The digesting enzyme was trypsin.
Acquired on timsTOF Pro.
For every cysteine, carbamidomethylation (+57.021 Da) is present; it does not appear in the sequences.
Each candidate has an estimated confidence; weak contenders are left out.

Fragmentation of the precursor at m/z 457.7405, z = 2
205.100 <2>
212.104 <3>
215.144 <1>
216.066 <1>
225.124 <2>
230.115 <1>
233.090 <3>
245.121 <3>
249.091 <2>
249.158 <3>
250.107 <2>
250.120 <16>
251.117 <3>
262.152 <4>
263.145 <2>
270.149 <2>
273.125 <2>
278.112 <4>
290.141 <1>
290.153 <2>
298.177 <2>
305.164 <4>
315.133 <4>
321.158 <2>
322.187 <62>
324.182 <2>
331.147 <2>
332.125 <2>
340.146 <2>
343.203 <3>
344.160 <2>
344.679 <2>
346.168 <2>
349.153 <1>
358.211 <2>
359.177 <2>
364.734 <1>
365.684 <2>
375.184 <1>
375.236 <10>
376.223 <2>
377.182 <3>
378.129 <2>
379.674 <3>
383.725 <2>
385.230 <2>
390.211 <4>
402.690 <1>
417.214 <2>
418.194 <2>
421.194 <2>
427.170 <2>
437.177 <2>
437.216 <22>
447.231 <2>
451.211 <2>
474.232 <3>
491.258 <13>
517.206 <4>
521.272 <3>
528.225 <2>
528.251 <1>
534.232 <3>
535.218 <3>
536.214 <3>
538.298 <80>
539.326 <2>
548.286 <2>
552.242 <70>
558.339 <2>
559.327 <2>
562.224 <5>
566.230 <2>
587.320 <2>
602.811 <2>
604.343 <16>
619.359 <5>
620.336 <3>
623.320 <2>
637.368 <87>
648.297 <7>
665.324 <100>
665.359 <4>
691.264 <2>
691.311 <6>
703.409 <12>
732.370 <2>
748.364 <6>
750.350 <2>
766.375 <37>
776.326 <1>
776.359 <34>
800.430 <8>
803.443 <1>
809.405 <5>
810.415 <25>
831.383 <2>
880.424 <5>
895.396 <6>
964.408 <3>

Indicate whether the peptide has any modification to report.
No reportable modification.

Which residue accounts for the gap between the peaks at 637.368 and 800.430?
Observed difference: 163.062. Matching residue: tyrosine (Y). Residue mass: 163.063.

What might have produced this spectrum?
{"NYVYLSR": 0.99}

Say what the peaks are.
{"262.152": "y2", "375.236": "y3", "538.298": "y4", "637.368": "y5", "800.430": "y6", "278.112": "b2", "377.182": "b3", "245.121": "y2-NH3", "358.211": "y3-NH3", "521.272": "y4-NH3", "619.359": "y5-H2O", "620.336": "y5-NH3", "250.120": "a2", "376.223": "int. VYL"}

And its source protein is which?
Choloylglycine hydrolase family protein (BruAb1_1463, Q57C43), residues 226 to 232.